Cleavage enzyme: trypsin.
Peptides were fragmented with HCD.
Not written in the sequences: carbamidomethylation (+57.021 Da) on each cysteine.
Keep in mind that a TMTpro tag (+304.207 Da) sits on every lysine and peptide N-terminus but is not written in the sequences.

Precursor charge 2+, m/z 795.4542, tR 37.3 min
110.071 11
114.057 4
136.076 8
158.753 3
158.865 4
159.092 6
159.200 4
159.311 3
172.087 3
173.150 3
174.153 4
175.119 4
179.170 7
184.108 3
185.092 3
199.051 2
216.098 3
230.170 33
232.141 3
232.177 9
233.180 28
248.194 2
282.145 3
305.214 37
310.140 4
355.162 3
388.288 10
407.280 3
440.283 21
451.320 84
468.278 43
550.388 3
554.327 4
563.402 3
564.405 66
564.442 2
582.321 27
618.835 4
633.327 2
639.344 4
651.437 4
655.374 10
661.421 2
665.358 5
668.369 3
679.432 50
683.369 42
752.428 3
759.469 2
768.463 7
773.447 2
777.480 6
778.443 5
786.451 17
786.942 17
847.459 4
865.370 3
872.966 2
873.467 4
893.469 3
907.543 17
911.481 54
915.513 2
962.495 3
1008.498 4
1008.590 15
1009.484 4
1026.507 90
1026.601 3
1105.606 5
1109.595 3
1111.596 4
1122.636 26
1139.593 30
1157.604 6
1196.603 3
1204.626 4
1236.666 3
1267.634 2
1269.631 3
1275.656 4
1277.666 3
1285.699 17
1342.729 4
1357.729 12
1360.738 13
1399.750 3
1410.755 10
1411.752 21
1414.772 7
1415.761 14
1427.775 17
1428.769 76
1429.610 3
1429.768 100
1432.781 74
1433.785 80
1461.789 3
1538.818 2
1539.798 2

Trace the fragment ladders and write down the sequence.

Given a precursor m/z of 795.4542 and a charge of 2+, the neutral mass equals 1588.894 Da.

Starting from water plus a proton (19.018), the y series reads from the C-terminus:
y1 451.320: +432.302 = K(+304.21)
y2 564.405: +113.085 = L/I
y3 679.432: +115.027 = D
y5 907.543: +228.111 = a gap that fits D + L/I, or E + V, or M + P (order open)
y6 1008.590: +101.047 = T
y7 1122.636: +114.046 = N
End of the y ladder to MH+: 467.27 = Y with the terminal +304.21

b series, N-terminal residue first, counted from a proton (1.007):
b1 468.278: +467.271 = Y with the terminal +304.21
b2 582.321: +114.043 = N
b3 683.369: +101.048 = T
b5 911.481: +228.112 = a gap that fits D + L/I, or E + V, or M + P (order open)
b6 1026.507: +115.026 = D
b7 1139.593: +113.086 = L/I
End of the b ladder to MH+ - H2O: 432.30 = K(+304.21)

What the steps support is YNT<gap 228.112>DLK; they leave the rest open. Mass does not tell L from I, so L stands for either.

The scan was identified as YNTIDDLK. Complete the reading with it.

- ID: calculated 228.111, observed 228.112
Calculated mass 1588.896 Da; observed 1588.894 Da.

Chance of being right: 99%
Fragment matches: y1 (451.320) | y2 (564.405) | y3 (679.432) | y5 (907.543) | y6 (1008.590) | y7 (1122.636) | b1 (468.278) | b2 (582.321) | b3 (683.369) | b5 (911.481) | b6 (1026.507) | b7 (1139.593) | y3-H2O (661.421) | y7-NH3 (1105.606) | b3-H2O (665.358) | b4-H2O (778.443) | b5-H2O (893.469) | b6-H2O (1008.498) | b6-NH3 (1009.484) | a1 (440.283) | a2 (554.327) | a3 (655.374) | a7 (1111.596) | parent-H2O++ (786.451) | parent-NH3++ (786.942) | internal NT (216.098) | Y immonium (136.076) | cleaved tag (305.214)